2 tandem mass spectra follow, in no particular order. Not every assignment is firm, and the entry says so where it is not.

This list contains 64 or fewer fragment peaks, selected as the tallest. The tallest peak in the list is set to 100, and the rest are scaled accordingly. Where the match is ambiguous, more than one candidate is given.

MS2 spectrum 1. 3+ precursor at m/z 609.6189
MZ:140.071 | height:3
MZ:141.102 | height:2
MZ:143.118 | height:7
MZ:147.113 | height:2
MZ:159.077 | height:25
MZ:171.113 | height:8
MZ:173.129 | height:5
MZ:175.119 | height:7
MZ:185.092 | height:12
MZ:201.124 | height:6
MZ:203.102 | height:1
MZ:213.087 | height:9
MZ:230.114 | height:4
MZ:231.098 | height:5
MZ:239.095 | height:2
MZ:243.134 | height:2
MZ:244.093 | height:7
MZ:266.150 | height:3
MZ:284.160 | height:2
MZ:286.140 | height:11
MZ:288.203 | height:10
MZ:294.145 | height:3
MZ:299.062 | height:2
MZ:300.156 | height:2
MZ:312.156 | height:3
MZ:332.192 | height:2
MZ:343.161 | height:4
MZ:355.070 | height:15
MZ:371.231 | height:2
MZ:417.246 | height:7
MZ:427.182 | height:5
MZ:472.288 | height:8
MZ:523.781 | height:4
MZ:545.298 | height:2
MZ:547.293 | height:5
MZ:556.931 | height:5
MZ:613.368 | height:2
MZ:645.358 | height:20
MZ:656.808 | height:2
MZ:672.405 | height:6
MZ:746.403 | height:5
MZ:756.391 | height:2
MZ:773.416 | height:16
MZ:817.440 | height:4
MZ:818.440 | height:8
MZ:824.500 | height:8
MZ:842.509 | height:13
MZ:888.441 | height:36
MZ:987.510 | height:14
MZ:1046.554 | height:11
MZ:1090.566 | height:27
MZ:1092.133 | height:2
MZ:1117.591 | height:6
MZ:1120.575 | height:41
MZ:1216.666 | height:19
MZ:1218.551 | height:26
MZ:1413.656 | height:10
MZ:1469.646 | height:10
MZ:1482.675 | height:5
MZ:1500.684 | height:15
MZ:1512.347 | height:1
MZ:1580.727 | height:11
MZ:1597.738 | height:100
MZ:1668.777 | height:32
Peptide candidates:
1. SAAPSTLDSSSTAPAQLGK with a calcium ion in place of two protons (+37.947 Da); the site is not settled | 0.40
Assignments:
y1 147.113
y6 613.368
y11 1046.554
y11²⁺ 523.781
y13²⁺ 656.808
y14 1413.656
y15 1500.684
y16 1597.738
y17 1668.777
y17³⁺ 556.931
b2 159.077
b3 230.114
y15-H2O 1482.675
y16-NH3 1580.727
internal PST 286.140

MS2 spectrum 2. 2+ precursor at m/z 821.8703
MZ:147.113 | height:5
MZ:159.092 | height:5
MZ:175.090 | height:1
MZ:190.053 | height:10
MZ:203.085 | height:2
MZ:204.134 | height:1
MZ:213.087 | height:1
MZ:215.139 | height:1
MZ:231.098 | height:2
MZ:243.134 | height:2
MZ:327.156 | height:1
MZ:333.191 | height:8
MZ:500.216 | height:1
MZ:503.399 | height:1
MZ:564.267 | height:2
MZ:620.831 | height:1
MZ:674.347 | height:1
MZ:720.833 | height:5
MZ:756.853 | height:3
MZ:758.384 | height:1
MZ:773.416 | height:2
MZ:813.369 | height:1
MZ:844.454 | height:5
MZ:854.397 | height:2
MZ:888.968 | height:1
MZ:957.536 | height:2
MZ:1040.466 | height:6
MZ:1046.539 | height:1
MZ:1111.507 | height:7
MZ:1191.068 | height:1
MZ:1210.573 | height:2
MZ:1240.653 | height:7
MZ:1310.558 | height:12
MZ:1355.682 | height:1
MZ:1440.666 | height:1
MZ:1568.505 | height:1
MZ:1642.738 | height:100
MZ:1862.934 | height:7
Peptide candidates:
1. MATEVAADALGEEWK and a sodium ion in place of a proton (+21.982 Da), position not fixed by the fragments | 0.90
Assignments:
y1 147.113
y2 333.191
y7 854.397
y9 1040.466
y10 1111.507
y11 1210.573
y13 1440.666
y13²⁺ 720.833
b2 203.085
b13 1310.558
a2 175.090
precursor-NH3²⁺ 813.369
precursor 1642.738
imm(W) 159.092

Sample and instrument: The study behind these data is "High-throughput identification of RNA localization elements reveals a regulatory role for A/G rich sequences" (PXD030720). The specimen is from Mus musculus. The proteins had been digested by trypsin. MS used: Q Exactive HF. Charge deconvolution was applied to those fragments whose charge was readable.